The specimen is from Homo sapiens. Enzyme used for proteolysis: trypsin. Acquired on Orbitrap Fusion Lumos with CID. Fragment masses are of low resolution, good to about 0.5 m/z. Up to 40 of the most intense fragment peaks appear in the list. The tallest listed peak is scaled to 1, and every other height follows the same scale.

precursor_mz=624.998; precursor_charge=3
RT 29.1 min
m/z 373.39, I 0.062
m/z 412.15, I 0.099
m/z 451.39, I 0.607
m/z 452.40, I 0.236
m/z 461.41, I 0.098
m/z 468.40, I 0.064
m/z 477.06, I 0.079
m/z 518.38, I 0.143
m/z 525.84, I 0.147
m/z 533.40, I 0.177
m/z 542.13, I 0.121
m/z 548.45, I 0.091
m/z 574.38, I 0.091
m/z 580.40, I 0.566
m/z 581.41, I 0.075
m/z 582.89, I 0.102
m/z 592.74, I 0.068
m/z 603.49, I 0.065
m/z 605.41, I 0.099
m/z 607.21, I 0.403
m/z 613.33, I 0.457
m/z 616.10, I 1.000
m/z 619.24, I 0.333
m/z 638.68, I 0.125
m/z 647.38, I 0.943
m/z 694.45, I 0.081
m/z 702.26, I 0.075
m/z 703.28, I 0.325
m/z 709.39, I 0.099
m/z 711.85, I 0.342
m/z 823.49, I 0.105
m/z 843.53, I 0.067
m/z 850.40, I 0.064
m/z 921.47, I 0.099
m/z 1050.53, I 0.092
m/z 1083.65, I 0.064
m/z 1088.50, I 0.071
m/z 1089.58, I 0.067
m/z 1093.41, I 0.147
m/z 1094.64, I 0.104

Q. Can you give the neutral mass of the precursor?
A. 1871.972 Da, where the mass equals 3 times (m/z − 1.00728).

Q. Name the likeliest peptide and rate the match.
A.
  (+304.21)-NVSTGSAENEEK(+304.21) [very strong]

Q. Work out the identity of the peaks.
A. 451.39: y1, 580.40: y2, 709.39: y3, 823.49: y4, 477.06: y5++, 518.38: b2, 605.41: b3, 850.40: b6, 921.47: b7, 461.41: b7++, 1050.53: b8, 525.84: b8++, 582.89: b9++, 647.38: b10++, 711.85: b11++, 619.24: parent-H2O+++, 452.40: y1 13C, 581.41: y2 13C

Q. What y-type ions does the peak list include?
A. y1, y2, y3, y4 and y5.

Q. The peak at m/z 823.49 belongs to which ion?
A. You are looking at y4 at m/z 823.49, which corresponds to the last 4 residues (NEEK), charge 1+.

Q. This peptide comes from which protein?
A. C-Jun-amino-terminal kinase-interacting protein 4 (SPAG9, O60271), residues 327 to 338.